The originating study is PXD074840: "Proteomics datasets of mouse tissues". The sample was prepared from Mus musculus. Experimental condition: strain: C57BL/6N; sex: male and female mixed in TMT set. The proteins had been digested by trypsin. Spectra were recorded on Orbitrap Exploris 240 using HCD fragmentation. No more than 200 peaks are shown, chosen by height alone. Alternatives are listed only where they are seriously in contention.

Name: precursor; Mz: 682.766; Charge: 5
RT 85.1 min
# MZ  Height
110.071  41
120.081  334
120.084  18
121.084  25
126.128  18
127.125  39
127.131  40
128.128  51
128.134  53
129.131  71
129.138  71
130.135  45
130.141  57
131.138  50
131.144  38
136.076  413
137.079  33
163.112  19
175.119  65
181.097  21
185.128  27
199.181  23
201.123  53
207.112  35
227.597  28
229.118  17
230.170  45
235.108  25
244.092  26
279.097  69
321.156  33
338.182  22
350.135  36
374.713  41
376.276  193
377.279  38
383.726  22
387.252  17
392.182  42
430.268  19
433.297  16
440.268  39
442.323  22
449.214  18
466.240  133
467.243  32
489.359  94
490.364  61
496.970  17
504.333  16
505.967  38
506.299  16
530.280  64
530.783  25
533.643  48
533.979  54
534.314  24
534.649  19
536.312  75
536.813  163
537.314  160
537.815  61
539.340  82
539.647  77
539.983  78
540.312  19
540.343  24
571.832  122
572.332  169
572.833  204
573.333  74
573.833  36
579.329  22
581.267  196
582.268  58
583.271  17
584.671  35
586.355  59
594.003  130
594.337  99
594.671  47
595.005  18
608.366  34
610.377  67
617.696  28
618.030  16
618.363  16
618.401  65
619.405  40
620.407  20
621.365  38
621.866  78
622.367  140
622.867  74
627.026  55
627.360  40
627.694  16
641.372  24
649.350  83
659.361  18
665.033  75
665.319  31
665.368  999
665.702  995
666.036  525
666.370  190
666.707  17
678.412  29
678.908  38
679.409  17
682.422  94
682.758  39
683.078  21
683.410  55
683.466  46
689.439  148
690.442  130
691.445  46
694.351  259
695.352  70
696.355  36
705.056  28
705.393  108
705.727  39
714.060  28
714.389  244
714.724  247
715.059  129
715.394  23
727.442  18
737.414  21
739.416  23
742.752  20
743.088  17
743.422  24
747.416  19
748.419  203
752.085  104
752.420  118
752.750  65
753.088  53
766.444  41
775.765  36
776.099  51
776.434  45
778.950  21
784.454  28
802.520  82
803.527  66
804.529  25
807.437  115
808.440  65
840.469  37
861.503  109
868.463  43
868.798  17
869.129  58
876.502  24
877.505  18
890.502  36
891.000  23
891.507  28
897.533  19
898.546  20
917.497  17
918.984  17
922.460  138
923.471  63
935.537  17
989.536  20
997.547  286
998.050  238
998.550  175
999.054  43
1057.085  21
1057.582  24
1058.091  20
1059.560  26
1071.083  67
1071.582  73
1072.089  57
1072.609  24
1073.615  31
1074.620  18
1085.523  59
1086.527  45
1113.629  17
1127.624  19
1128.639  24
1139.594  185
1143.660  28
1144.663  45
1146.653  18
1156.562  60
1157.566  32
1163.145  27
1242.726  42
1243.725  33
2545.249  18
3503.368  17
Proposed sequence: (tmt)-RPWFAGDK(tmt)VTYVDFLAYDILDQYR, 0.99
Molecular formula: C156[13C]8H239N35[15N]2O42; Monoisotopic mass: 3408.7912 Da; Intensity explained: 62%; Backbone bonds with an ion: 16 of 23; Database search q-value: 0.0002; Stretches of unproven order: R1-D7, K8-V9
Labelled peaks: [(120.081, "immonium F"), (121.084, "immonium F iso1"), (126.128, "reporter"), (127.125, "reporter"), (127.131, "reporter"), (128.128, "reporter"), (128.134, "reporter"), (129.131, "reporter"), (129.138, "reporter"), (130.135, "reporter"), (130.141, "reporter"), (131.138, "reporter"), (131.144, "reporter"), (136.076, "immonium Y"), (137.079, "immonium Y iso1"), (175.119, "y1+"), (185.128, "int(LA)"), (201.123, "int(VT)"), (207.112, "int(AY-CO)"), (229.118, "int(DI)"), (230.170, "intact tag"), (235.108, "int(AY)"), (244.092, "int(DQ)"), (279.097, "int(YD)"), (321.156, "y2-NH3+"), (338.182, "y2+"), (350.135, "int(AYD)"), (392.182, "int(YDI)"), (449.214, "y3-NH3+"), (466.240, "y3+"), (467.243, "y3+ iso1"), (505.967, "b9+++"), (506.299, "b9+++ iso1"), (530.280, "b7++"), (530.783, "b7++ iso1"), (539.647, "b10+++"), (539.983, "b10+++ iso1"), (540.312, "b10+++ iso2"), (581.267, "y4+"), (582.268, "y4+ iso1"), (583.271, "y4+ iso2"), (594.003, "b11+++"), (594.337, "b11+++ iso1"), (594.671, "b11+++ iso2"), (595.005, "b11+++ iso3"), (627.026, "b12+++"), (627.360, "b12+++ iso1"), (627.694, "b12+++ iso2"), (665.368, "b13+++"), (665.702, "b13+++ iso1"), (666.036, "b13+++ iso2"), (666.370, "b13+++ iso3"), (694.351, "y5+"), (695.352, "y5+ iso1"), (696.355, "y5+ iso2"), (714.389, "b14+++"), (714.724, "b14+++ iso1"), (715.059, "b14+++ iso2"), (715.394, "b14+++ iso3"), (752.085, "b15+++"), (752.420, "b15+++ iso1"), (752.750, "b15+++ iso2"), (753.088, "b15+++ iso3"), (775.765, "b16+++"), (776.099, "b16+++ iso1"), (776.434, "b16+++ iso2"), (807.437, "y6+"), (808.440, "y6+ iso1"), (868.463, "b18+++"), (868.798, "b18+++ iso1"), (890.502, "b11++"), (891.000, "b11++ iso1"), (891.507, "b11++ iso2"), (922.460, "y7+"), (923.471, "y7+ iso1"), (997.547, "b13++"), (998.050, "b13++ iso1"), (998.550, "b13++ iso2"), (999.054, "b13++ iso3"), (1059.560, "b7+"), (1071.083, "b14++"), (1071.582, "b14++ iso1"), (1072.089, "b14++ iso2"), (1085.523, "y8+"), (1086.527, "y8+ iso1"), (1127.624, "b15++"), (1156.562, "y9+"), (1157.566, "y9+ iso1"), (1163.145, "b16++")]